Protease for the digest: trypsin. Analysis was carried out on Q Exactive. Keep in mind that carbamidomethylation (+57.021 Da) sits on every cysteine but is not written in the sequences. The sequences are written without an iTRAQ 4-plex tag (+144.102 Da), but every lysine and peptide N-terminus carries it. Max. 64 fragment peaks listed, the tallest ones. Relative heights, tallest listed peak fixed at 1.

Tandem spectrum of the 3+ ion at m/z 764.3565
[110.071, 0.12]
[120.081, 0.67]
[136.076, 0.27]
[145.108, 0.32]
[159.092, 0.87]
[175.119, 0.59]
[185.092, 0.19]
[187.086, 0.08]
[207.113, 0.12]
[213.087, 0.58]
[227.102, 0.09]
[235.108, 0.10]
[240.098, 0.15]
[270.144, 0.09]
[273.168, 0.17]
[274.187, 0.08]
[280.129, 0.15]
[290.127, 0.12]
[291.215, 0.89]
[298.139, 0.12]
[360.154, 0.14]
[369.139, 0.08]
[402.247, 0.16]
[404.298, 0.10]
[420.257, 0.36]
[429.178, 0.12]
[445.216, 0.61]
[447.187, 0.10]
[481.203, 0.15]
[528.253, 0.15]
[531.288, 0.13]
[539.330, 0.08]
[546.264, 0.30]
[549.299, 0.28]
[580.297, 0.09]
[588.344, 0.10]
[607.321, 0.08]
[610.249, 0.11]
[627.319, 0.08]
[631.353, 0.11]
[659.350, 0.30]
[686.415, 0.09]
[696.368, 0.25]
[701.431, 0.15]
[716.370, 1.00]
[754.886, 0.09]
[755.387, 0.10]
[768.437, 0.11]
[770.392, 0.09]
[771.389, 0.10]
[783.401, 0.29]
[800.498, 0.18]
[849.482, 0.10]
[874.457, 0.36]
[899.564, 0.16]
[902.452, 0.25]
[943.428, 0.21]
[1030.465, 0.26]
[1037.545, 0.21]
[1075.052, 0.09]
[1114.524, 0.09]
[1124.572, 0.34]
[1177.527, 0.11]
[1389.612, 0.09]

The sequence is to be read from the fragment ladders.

The uncharged mass of the precursor at m/z 764.3565 (3+) is 2290.048 Da.

y series, read from the C-terminus, beginning at water plus a proton (19.018):
y1 291.215: +272.197 = K(+144.10)
y2 420.257: +129.042 = E
y3 549.299: +129.042 = E
y4 696.368: +147.069 = F
y5 783.401: +87.033 = S
y6 943.428: +160.027 = C(+57.02)
y7 1030.465: +87.037 = S
y8 1177.527: +147.062 = F
y10 1389.612: +212.085 = perhaps D + P (order unknown)
Delta mass, final y ion to intact peptide (MH+): 901.44 = a gap of unknown composition

b-ion ladder, read starting at the N-terminus, from a single proton (1.007):
b1 273.168: +272.161 = Q with the terminal +144.10
b3 445.216: +172.048 = perhaps D + G (order unknown)
b4 546.264: +101.048 = T
b5 659.350: +113.086 = L/I
b6 716.370: +57.020 = G
b7 902.452: +186.082 = W
b9 1114.524: +212.072 = perhaps D + P (order unknown)

Putting the steps together: Q[172.048]TLGW[212.072]FSCSFEEK. This is not a full sequence. Read L as L or I.

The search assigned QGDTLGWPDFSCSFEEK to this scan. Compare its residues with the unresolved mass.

172.048 Da is GD, whose residues add up to 172.048.
212.072 Da is PD, whose residues add up to 212.080.
Whole peptide: calculated 2290.046 Da, measured 2290.048.

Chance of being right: 0.99
Explained peaks: 120.08 immonium F; 145.11 tag ion; 159.09 immonium W; 185.09 int PD-CO; 207.11 int FS-CO; 213.09 int PD; 235.11 int FS; 273.17 b1; 274.19 y1-NH3; 291.22 y1; 360.15 int PDF; 402.25 y2-H2O; 420.26 y2; 445.22 b3; 447.19 int PDFS; 528.25 b4-H2O; 531.29 y3-H2O; 546.26 b4; 549.30 y3; 631.35 a5; 659.35 b5; 696.37 y4; 716.37 b6; 783.40 y5; 874.46 a7; 902.45 b7; 943.43 y6; 1030.47 y7; 1114.52 b9; 1177.53 y8; 1389.61 y10